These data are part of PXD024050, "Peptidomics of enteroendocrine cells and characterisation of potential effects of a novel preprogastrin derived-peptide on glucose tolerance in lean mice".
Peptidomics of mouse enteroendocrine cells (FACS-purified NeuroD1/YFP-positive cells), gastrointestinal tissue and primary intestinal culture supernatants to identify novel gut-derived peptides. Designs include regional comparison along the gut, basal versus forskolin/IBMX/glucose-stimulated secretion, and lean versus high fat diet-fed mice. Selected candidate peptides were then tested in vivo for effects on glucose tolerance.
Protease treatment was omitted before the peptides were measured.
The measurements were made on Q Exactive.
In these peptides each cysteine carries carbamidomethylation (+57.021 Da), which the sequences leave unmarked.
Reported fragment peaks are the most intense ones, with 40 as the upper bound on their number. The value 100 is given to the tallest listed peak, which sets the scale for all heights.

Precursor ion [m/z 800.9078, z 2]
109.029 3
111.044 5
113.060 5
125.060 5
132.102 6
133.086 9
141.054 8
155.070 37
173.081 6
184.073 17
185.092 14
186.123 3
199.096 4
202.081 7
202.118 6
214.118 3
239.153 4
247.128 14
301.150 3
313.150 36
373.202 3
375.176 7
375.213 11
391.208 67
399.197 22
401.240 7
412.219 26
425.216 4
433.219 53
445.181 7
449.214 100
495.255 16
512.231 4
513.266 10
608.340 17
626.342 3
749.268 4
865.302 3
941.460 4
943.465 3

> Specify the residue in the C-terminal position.
L/I, leucine or isoleucine.

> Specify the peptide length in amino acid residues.
It contains 15 residues.

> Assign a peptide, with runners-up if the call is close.
(+42.01)-AAQVTLEDALSNVDL - 99%

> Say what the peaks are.
| m/z | ion |
|---|---|
| 132.102 | y1 |
| 247.128 | y2 |
| 185.092 | b2 |
| 313.150 | b3 |
| 412.219 | b4 |
| 513.266 | b5 |
| 941.460 | b9 |
| 495.255 | b5-H2O |
| 608.340 | b6-H2O |
| 301.150 | int(SNV) |

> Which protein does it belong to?
Cytoplasmic FMR1-interacting protein 1 (Cyfip1, Q7TMB8), residues 2 to 16.

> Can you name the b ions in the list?
b2, b3, b4, b5 and b9.

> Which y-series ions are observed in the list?
y1 and y2.

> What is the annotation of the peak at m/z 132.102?
You are looking at y1 at m/z 132.102, which corresponds to the last residue (L), charge 1+.